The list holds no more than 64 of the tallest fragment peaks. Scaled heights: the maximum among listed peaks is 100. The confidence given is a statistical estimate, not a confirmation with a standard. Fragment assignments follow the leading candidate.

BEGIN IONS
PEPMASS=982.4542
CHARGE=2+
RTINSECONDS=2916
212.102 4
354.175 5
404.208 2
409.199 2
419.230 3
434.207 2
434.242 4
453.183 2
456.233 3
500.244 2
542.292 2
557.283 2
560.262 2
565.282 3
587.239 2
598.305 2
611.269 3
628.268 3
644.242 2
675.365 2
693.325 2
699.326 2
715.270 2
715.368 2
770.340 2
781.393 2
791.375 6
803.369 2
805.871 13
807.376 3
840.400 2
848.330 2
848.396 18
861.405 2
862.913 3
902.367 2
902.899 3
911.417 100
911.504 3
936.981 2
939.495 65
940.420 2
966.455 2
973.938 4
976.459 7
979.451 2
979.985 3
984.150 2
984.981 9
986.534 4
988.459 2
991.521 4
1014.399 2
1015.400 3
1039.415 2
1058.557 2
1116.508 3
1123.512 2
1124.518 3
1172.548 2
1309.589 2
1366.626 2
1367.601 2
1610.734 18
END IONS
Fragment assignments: 434.242: y3; 565.282: y4; 791.375: y6; 848.396: y7; 976.459: y8; 1123.512: y9; 1309.589: y11; 1366.626: y12; 1610.734: y14; 805.871: y14++; 911.417: y16++; 354.175: b4; 598.305: b6; 770.340: b8; 988.459: b10; 1116.508: b11; 902.899: y16-NH3++; 434.207: b5-NH3; 973.938: prec-NH3++; 212.102: internal PN
Assignment: AAPNPFGDAFQGPEMWTK (0.99)
Elemental formula: C90H126N22O26S
Calculated mass: 1962.8934 Da
Mass error: +0.2 ppm
Share of listed intensity explained: 54%
Bond coverage: 11 of 17
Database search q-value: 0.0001
Measured neutral mass: 1962.894 Da

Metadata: Organism(s): Arabidopsis thaliana. The sample: extract: IgG bead affinity purification, in-gel tryptic digest. Peptides were produced with trypsin as the protease. For these measurements the instrument was maXis.